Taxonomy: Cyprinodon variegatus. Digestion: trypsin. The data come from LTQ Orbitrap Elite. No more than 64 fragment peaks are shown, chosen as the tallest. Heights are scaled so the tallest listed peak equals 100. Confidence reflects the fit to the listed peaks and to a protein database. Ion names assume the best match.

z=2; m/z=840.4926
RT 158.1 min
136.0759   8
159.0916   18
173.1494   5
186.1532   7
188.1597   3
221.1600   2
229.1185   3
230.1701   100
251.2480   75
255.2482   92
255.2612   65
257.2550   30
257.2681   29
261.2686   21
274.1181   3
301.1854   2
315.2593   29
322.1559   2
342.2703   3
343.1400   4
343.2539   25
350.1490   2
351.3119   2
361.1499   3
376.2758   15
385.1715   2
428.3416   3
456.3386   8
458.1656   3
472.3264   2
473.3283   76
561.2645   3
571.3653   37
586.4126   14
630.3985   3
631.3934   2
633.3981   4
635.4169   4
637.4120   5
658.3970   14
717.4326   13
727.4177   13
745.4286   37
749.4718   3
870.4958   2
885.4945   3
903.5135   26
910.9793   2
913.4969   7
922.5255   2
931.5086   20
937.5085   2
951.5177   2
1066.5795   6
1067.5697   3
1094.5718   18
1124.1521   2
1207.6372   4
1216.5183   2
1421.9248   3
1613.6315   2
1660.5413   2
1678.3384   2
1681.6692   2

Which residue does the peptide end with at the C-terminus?
K, lysine.

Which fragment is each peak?
- 376.2758: y1 +K[TMT6plex]
- 473.3283: y2 +P
- 586.4126: y3 +L
- 749.4718: y4 +Y
- 343.2539: b1 +[TMT6plex]-I
- 456.3386: b2 +L
- 571.3653: b3 +D
- 658.3970: b4 +S
- 745.4286: b5 +S
- 931.5086: b6 +W
- 1094.5718: b7 +Y
- 727.4177: b5-18
- 913.4969: b6-18
- 315.2593: a1
- 428.3416: a2
- 630.3985: a4
- 717.4326: a5
- 903.5135: a6
- 1066.5795: a7
- 343.1400: SSW-18 internal
- 361.1499: SSW internal
- 136.0759: imm. Y
- 159.0916: imm. W
- 230.1701: cleaved tag

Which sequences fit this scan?
[TMT6plex]-ILDSSWYLPK[TMT6plex]
Estimated confidence: 99%

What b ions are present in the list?
b1, b2, b3, b4, b5, b6 and b7.

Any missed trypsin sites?
No missed sites.

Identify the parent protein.
Sulfurtransferase (A0A3Q2GHI2), residues 32 to 41 (shared; other genes: 2).

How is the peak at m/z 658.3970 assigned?
The signal at m/z 658.3970 is annotated b4: the first 4 residues (ILDS), charge 1+.